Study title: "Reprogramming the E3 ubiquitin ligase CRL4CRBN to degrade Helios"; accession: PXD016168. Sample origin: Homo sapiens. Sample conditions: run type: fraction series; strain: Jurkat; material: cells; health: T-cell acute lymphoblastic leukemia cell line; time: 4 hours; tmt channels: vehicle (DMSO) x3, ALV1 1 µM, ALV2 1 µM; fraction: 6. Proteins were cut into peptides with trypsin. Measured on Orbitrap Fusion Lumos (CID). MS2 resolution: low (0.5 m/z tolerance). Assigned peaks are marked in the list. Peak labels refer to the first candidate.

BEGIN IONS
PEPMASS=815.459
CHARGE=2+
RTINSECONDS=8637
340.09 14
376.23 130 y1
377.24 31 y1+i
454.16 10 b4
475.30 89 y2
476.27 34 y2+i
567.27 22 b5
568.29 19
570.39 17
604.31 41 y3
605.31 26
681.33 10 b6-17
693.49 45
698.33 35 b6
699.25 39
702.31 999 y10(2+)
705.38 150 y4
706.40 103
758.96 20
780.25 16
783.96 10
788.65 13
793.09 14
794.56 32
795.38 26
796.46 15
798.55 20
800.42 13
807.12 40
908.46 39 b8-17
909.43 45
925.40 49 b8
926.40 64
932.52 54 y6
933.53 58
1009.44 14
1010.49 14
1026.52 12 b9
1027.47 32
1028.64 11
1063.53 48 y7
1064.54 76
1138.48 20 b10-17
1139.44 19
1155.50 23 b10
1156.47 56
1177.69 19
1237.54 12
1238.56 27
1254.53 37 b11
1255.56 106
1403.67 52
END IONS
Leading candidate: NLPEIMNITEVK[TMT6plex]
Est. probability: 0.99
Next best: none
Chemical formula: C69[13C]4H125N16[15N]O22S; Theoretical neutral mass: 1628.9010 Da; Source protein: EKC/KEOPS complex subunit TPRKB (TPRKB, Q9Y3C4); Neutral mass: 1628.903 Da